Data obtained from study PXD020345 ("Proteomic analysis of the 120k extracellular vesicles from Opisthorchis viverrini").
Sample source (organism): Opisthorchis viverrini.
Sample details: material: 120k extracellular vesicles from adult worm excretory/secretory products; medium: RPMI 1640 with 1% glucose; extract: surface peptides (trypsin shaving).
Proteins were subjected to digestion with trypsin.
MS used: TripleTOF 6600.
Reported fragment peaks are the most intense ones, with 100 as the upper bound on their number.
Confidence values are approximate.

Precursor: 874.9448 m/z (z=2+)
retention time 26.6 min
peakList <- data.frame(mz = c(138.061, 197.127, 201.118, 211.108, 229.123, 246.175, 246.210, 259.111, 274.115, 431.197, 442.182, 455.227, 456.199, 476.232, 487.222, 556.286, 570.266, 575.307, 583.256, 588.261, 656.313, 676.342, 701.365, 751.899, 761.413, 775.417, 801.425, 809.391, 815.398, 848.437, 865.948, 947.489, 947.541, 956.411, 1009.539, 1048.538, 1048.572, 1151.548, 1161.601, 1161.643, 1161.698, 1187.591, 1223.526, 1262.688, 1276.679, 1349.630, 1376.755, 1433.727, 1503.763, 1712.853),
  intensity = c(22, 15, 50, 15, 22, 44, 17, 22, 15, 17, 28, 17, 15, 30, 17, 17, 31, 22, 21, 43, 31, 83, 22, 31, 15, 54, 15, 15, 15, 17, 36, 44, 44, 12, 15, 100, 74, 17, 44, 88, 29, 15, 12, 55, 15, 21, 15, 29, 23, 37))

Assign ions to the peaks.
476.232 -> y4, 575.307 -> y5, 676.342 -> y6, 775.417 -> y7, 947.489 -> y9, 1048.538 -> y10, 1161.643 -> y11, 1262.688 -> y12, 1433.727 -> y14, 229.123 -> b2, 487.222 -> b5, 588.261 -> b6, 1503.763 -> y15-NH3, 751.899 -> y15-H2O++, 801.425 -> y16-H2O++, 211.108 -> b2-H2O, 865.948 -> prec-H2O++

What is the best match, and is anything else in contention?
#1 EVSGNTLTATVTVDDVK	99%

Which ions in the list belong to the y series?
y4, y5, y6, y7, y9, y10, y11, y12 and y14.